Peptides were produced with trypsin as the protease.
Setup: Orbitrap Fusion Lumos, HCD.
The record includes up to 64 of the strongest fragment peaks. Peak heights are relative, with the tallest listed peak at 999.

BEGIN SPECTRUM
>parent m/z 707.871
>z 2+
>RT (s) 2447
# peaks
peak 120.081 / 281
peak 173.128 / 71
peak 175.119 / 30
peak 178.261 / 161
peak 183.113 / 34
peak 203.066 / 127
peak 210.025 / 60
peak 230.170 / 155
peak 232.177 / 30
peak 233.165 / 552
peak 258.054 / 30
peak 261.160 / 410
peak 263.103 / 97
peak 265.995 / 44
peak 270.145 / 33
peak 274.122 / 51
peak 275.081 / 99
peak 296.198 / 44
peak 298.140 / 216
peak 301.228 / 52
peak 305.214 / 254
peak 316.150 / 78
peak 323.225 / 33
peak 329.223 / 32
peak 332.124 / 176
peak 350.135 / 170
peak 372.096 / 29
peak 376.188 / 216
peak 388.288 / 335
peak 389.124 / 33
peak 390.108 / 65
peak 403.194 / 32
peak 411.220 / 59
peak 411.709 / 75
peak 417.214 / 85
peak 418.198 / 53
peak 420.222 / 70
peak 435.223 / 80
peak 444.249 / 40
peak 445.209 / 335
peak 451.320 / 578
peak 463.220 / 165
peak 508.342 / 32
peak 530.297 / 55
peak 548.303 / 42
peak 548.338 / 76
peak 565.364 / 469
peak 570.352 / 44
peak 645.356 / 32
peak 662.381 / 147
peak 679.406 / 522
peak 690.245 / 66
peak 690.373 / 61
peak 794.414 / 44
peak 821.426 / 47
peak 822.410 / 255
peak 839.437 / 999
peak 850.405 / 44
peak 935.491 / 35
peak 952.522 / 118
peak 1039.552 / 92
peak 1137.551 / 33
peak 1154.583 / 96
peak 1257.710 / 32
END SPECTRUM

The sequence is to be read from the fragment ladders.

The 2+ precursor ion, m/z 707.871, has neutral mass 1413.727 Da.

The y-ion series, read from the C-terminus, with a start of 19.018 (water plus a proton):
y1 451.320: +432.302 = K(+304.21)
y2 565.364: +114.044 = N
y3 679.406: +114.042 = N
y4 839.437: +160.031 = C(+57.02)
y5 952.522: +113.085 = L/I
y6 1039.552: +87.030 = S
y7 1154.583: +115.031 = D
Subtracting the last y ion from MH+: 260.15 = a gap (could be F + L/I, in either order)

b ions, from the N-terminus, starting at a proton (1.007):
b2 261.160: +260.153 = a gap (could be F + L/I, in either order)
b3 376.188: +115.028 = D
b4 463.220: +87.032 = S

Reading, N- to C-terminus: <260.153>DSLC[+57.0215]NNK[+304.2071] (unresolved stretches are given as masses). L = Leu or Ile.

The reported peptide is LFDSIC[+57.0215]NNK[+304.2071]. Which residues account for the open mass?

260.153 = LF (calculated 260.152)
The whole peptide comes to 1413.725 Da, against 1413.727 measured.

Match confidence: 99%
Marked peaks: {"451.32": "y_1", "565.36": "y_2", "679.41": "y_3", "839.44": "y_4", "420.22": "y_4²⁺", "952.52": "y_5", "1039.55": "y_6", "1154.58": "y_7", "261.16": "b_2", "376.19": "b_3", "463.22": "b_4", "548.34": "y_2-NH3", "662.38": "y_3-NH3", "821.43": "y_4-H2O", "822.41": "y_4-NH3", "411.71": "y_4-NH3²⁺", "935.49": "y_5-NH3", "1137.55": "y_7-NH3", "445.21": "b_4-H2O", "233.17": "a_2", "435.22": "a_4", "203.07": "int. DS", "263.10": "int. FD", "274.12": "int. IC[+57.0215]", "275.08": "int. C[+57.0215]N", "298.14": "int. DSI-H2O", "316.15": "int. DSI", "332.12": "int. FDS-H2O", "350.14": "int. FDS", "389.12": "int. C[+57.0215]NN", "120.08": "immonium F", "305.21": "tag ion"}